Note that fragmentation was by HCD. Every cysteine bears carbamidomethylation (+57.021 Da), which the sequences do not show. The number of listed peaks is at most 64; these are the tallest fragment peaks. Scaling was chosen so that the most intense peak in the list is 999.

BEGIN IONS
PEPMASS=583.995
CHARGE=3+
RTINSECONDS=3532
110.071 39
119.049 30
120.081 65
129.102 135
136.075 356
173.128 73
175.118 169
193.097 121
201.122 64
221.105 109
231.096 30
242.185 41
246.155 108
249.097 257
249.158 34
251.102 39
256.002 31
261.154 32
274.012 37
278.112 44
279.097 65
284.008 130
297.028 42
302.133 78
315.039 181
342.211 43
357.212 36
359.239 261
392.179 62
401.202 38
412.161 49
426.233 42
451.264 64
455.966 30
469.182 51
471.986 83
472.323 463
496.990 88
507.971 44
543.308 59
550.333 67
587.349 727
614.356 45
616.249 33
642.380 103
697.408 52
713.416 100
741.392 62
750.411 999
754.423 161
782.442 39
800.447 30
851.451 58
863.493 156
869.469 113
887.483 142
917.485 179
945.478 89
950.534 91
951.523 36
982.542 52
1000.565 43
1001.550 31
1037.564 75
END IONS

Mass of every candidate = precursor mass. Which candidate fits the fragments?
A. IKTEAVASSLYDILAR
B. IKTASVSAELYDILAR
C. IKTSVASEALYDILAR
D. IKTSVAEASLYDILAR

A, sequence IKTEAVASSLYDILAR. Tally of matched b and y ions: 17 for A, 10 for B, 10 for C and 12 for D.

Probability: 98%
Ions assigned:
* 136.075 = immonium Y
* 173.128 = int SL-28
* 175.118 = y1
* 201.122 = int SL
* 231.096 = int TE
* 242.185 = b2
* 246.155 = y2
* 251.102 = int YD-28
* 279.097 = int YD
* 302.133 = int TEA
* 342.211 = y3-17
* 357.212 = b7(2+)
* 359.239 = y3
* 392.179 = int LYD
* 401.202 = int TEAV
* 472.323 = y4
* 543.308 = b5
* 587.349 = y5
* 642.380 = b6
* 713.416 = b7
* 750.411 = y6
* 782.442 = b8-18
* 800.447 = b8
* 863.493 = y7
* 869.469 = b9-18
* 887.483 = b9
* 950.534 = y8
* 1000.565 = b10
* 1037.564 = y9